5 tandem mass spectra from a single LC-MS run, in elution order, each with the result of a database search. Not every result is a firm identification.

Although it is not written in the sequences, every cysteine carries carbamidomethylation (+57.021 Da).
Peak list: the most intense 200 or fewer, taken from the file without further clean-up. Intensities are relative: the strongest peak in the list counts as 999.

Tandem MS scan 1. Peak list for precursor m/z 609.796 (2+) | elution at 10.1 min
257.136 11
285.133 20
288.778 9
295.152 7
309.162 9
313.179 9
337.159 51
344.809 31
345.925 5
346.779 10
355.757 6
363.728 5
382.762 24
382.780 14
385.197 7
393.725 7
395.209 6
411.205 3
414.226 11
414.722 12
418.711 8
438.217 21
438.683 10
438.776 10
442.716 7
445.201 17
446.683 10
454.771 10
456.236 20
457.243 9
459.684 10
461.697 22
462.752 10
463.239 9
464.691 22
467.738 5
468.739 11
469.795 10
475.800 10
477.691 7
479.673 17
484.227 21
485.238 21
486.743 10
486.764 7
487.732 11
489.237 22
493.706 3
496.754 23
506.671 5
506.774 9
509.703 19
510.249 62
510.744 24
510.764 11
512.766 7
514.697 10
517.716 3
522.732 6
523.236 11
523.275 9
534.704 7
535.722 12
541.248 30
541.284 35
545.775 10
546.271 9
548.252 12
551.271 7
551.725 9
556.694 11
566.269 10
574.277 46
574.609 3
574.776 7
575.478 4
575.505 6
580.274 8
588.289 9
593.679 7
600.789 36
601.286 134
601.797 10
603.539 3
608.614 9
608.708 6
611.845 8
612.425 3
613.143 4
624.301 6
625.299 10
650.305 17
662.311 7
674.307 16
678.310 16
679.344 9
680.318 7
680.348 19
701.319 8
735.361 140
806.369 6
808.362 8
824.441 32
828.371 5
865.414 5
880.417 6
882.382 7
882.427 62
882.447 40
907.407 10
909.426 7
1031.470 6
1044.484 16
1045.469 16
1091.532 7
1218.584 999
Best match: AGAHFGHQTHR
Chance of being right: 99%
Cleavages seen: 10 of 10 | Termini: one end was not made by the enzyme
Identified fragments:
y4	541.284
y6	735.361
y7	882.427
y8^2	510.249
y9^2	545.775
y10^2	574.277
b4	337.159
b5	484.227
b6	541.248
b7	678.310
b8	806.369
b9	907.407
b10	1044.484
b10^2	522.732
y2-NH3	295.152
y3-H2O	395.209
y4-H2O	523.275
y7-NH3	865.414
b6-H2O	523.236
b9-H2O^2	445.201
a5	456.236
parent-H2O^2	600.789
parent-NH3^2	601.286
parent	1218.584
a5 isotope	457.243
y10^2 isotope	574.776

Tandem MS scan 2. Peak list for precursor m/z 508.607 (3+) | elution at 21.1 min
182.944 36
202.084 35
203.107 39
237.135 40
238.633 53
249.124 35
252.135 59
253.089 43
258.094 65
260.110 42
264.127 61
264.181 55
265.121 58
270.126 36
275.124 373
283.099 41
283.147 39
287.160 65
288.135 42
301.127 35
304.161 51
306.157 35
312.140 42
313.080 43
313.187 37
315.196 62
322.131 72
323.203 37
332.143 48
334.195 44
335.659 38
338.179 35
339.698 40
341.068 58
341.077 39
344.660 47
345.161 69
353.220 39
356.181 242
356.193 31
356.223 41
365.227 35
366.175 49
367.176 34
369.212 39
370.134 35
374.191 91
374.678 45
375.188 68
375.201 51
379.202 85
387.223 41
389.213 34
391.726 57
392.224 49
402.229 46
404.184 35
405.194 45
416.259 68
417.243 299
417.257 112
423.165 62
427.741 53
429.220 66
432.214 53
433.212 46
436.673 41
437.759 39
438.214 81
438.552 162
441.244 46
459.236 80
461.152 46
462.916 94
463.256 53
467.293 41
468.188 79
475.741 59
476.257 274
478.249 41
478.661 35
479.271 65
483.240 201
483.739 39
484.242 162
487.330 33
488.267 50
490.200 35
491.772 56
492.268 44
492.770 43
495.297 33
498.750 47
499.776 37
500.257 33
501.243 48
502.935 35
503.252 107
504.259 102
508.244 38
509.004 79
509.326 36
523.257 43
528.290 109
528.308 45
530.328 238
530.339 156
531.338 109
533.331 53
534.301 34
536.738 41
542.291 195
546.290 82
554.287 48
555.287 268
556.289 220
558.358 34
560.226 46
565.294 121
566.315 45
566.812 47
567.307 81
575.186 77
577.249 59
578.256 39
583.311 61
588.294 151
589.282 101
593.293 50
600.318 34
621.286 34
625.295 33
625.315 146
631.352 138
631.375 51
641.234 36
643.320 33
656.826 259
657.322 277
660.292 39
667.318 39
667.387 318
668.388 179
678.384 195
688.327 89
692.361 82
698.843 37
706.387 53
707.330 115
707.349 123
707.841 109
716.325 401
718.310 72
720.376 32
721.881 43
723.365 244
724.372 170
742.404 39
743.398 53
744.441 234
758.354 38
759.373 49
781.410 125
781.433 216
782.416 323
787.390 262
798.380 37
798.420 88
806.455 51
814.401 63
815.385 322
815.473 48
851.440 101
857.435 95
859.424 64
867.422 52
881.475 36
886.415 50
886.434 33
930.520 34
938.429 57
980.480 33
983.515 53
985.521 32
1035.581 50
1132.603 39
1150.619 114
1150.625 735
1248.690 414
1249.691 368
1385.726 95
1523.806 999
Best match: HHVPATVDHIIQ[+0.9840]R
Chance of being right: 99%
Cleavages seen: 9 of 12
Identified fragments:
y2	304.161
y3	417.243
y4	530.328
y5	667.387
y5^2	334.195
y6	782.416
y7	881.475
y7^2	441.244
y8^2	491.772
y10	1150.619
b2	275.124
b3	374.191
b7	742.404
b8	857.435
b8^2	429.220
b10^2	554.287
y10-H2O	1132.603
y10-H2O^2	566.812
y10-NH3^2	567.307
b3-H2O	356.181
b6-H2O	625.315
parent-NH3^3	502.935
parent	1523.806
internal DHI	366.175
internal VPAT	369.212
internal PATVD	484.242
y5 isotope	668.388

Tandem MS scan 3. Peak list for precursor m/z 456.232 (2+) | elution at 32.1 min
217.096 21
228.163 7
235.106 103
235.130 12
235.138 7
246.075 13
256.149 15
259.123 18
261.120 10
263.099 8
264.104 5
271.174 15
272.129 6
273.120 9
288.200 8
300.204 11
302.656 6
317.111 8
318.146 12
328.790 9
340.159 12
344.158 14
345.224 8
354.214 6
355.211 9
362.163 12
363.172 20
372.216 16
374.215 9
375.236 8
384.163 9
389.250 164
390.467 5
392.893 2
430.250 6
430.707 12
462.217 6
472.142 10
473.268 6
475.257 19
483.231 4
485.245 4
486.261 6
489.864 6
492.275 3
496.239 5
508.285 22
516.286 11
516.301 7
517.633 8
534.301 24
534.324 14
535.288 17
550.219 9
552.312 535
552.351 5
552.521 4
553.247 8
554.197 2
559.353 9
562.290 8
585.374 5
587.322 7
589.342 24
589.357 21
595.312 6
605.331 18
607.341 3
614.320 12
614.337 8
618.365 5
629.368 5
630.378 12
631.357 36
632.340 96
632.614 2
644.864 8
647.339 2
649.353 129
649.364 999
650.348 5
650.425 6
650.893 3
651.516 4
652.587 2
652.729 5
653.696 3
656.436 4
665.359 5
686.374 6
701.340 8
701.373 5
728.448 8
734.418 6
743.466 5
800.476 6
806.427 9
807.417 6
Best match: DFPYTIR
Chance of being right: 95%
Cleavages seen: 4 of 6 | Termini: one end was not made by the enzyme
Identified fragments:
y2	288.200
y3	389.250
y4	552.312
y5	649.364
b2	263.099
y2-NH3	271.174
y4-H2O	534.301
y4-NH3	535.288
y5-H2O	631.357
y5-NH3	632.340
a2	235.106
internal PYTI	475.257

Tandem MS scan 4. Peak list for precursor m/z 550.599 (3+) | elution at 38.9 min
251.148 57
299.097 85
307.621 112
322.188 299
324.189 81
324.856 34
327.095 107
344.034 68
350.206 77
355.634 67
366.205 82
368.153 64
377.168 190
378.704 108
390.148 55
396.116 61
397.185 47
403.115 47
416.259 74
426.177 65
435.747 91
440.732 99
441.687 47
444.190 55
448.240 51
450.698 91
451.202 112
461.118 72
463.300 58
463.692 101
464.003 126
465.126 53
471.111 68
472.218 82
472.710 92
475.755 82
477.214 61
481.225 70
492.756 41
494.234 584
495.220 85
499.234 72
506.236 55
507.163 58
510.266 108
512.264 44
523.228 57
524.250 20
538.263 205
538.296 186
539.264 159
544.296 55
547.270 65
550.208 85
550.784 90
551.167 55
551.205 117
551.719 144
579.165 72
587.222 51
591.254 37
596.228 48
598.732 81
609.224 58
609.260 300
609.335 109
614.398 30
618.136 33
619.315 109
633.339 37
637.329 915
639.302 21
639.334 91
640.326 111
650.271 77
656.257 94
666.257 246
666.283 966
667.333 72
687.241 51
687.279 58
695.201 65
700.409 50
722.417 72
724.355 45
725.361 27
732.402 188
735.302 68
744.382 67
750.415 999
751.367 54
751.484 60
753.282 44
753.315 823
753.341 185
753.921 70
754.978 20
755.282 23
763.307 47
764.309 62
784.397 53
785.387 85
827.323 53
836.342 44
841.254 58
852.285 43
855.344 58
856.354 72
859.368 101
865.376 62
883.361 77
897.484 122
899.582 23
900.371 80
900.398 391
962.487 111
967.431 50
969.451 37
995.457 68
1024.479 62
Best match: TADHLVLFSGDGDFR
Chance of being right: 99%
Cleavages seen: 8 of 14 | Termini: one end was not made by the enzyme
Identified fragments:
y2	322.188
y4	494.234
y5	609.260
y6	666.283
y7	753.315
y7^2	377.168
y8	900.398
y8^2	450.698
b5	538.263
b6	637.329
b7	750.415
b8	897.484
b9^2	492.756
y4-NH3	477.214
y5-H2O	591.254
y7-H2O	735.302
y7-H2O^2	368.153
y8-NH3	883.361
y8-H2O^2	441.687
y9-H2O	995.457
b6-H2O	619.315
b7-H2O	732.402
b10-H2O^2	512.264
a5	510.266
a6	609.335
a7	722.417
internal HL	251.148
internal HLVL	463.300

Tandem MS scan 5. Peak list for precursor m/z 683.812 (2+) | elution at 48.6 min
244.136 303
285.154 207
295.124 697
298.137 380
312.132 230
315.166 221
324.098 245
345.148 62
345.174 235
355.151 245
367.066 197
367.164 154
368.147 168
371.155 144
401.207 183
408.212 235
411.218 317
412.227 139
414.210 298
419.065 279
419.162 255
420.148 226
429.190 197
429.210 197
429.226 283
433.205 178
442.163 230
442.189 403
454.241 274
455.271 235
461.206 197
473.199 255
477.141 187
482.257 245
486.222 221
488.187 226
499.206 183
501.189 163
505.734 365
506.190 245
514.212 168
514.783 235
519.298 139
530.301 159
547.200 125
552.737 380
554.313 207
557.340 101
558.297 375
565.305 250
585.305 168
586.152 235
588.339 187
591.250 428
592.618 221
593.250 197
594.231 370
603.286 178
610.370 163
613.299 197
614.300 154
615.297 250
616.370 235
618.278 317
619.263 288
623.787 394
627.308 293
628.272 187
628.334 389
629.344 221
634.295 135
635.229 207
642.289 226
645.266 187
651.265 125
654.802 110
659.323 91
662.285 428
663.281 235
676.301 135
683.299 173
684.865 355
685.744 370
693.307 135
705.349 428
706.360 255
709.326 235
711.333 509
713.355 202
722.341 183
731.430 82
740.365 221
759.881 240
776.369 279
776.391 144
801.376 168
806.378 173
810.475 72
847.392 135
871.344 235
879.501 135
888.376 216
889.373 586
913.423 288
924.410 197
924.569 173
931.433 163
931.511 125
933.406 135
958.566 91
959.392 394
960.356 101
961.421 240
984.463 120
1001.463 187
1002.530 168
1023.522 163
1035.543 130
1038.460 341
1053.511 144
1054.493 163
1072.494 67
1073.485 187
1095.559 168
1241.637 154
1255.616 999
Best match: TDGVSMAPEAIFE
Chance of being right: 70%
Identified fragments:
y2	295.124
y3	408.212
y6	705.349
y7	776.391
b6	591.250
b7	662.285
b9	888.376
b11	1072.494
b5-H2O	442.189
b11-H2O	1054.493

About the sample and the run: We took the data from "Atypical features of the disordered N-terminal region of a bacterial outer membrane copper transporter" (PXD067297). Derived from Caulobacter vibrioides NA1000. Experimental condition: strain: NA1000; medium: PYE. Enzymatic digestion was performed using trypsin. Source instrument: timsTOF Pro.